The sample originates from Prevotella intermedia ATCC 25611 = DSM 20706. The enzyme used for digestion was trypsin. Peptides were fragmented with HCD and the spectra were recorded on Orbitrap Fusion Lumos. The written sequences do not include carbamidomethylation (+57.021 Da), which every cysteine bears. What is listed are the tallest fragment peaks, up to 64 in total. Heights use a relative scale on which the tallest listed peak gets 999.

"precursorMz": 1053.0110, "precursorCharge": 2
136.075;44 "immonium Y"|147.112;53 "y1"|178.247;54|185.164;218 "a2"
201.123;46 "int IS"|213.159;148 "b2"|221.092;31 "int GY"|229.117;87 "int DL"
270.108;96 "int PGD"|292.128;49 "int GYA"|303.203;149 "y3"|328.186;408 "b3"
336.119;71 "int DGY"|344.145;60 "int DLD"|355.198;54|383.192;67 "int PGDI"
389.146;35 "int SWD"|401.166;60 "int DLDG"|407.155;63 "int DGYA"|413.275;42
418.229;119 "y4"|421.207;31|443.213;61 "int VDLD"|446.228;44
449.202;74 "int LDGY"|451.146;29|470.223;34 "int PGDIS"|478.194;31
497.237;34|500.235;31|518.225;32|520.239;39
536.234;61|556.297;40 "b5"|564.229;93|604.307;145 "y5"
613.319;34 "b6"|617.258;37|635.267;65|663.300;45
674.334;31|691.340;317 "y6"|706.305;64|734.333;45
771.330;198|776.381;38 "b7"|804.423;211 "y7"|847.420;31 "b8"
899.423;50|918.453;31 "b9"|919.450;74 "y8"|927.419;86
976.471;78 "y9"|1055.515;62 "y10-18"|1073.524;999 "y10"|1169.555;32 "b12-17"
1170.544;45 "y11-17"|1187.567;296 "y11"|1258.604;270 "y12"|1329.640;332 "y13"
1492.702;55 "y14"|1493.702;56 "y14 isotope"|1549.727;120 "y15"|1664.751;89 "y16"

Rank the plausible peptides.
IVDLDGYAANPGDISWDGVK
Confidence: 0.99

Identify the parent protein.
Glycerate dehydrogenase (PIOMA14_I_0656, A0A0S3UI16), residues 6 to 25; it is shared, with other genes numbering 9.

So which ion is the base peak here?
Ion: y10. m/z: 1073.524. Corresponds to the last 10 residues (PGDISWDGVK), charge 1+.

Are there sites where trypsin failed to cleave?
No missed cleavages.

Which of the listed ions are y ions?
y1, y3, y4, y5, y6, y7, y8, y9, y10, y11, y12, y13, y14, y15 and y16.